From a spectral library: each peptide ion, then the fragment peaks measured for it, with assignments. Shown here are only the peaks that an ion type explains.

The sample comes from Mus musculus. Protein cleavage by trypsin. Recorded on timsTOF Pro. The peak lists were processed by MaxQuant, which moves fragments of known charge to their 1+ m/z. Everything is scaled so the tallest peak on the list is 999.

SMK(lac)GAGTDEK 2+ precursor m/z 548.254
276.151 13 y2+
391.182 32 y3+
419.195 72 b3+
492.231 12 y4+
602.279 19 y6-H2O+
620.290 38 y6+
677.310 533 y7+
705.326 11 b7+
820.353 33 b8+
877.428 543 y8+
949.399 15 b9+
1008.465 46 y9+
1095.498 999 precursor+
Confidence: 0.90